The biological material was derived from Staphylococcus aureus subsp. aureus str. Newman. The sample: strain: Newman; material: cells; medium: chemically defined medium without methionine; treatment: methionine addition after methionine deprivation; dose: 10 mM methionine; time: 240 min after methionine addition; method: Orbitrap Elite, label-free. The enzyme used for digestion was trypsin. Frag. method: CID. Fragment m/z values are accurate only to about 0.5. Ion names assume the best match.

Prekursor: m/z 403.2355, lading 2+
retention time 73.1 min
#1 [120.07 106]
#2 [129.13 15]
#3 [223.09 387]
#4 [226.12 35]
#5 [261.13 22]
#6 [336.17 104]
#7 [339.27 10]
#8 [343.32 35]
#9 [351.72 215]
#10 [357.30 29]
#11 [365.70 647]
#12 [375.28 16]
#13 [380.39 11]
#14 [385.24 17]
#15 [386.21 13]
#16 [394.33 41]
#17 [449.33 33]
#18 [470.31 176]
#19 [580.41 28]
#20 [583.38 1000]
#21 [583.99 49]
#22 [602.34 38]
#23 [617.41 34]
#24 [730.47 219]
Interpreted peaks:
120.07  imm. F
223.09  y2
226.12  b2
336.17  y3
339.27  b3-H2O
357.30  b3
365.70  b6²⁺
394.33  precursor-H2O²⁺
449.33  y4
470.31  b4
580.41  y5
583.38  b5
730.47  b6
Assignment: KPMILFG (prob. 99%)
Modified residues: none | Mass error: -0.4 ppm | Backbone bonds with an ion: 5 of 6 | Precursor neutral mass: 804.456 Da | Peptide ends: one end was not made by the enzyme | Order taken from the database: K1-P2